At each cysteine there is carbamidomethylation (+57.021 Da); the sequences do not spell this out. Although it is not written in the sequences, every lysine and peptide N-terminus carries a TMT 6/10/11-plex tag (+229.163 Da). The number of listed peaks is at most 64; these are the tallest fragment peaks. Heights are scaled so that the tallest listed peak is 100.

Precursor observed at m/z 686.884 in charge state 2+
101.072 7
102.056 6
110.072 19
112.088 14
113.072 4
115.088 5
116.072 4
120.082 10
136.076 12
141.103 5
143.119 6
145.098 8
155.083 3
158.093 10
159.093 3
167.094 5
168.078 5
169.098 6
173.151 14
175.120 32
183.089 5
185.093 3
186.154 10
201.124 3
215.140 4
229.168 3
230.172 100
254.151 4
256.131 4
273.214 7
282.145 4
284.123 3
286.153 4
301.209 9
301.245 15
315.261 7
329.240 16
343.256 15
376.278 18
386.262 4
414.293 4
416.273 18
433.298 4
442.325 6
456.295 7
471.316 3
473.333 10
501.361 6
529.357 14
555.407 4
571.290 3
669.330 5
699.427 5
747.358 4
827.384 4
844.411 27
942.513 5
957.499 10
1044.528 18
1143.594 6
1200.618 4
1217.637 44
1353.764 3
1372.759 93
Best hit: VSLPGGCGIGAR
Estimated confidence: 99%
Other candidates: none
Modifications: only the fixed ones
Explained intensity: 53%
Source protein: UDP-N-acetylglucosamine 1-carboxyvinyltransferase (murA, Q0K685)
Observed mass: 1371.753 Da
Stretches of unproven order: G5-G8, I9-A11
Assigned peaks: 230.172 cleaved tag, 1372.759 p+, 175.120 y1+, 844.411 y9+, 1044.528 y11+, 416.273 b2+, 329.240 b1+, 301.245 a1+, 112.088 R-NH3 immonium, 529.357 b3+, 957.499 b8+, 158.093 y1-NH3+, 501.361 a3+, 827.384 y9-NH3+, 747.358 y8+, 286.153 y3-NH3+

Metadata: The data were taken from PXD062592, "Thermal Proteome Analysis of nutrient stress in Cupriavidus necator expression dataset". The sample was taken from Cupriavidus necator H16. Recorded for this sample: strain: H16; material: cells. The protease used was trypsin. The spectra were recorded on Q Exactive. Peaks come from MaxQuant's processed lists, in which most multiply charged fragments are given as 1+.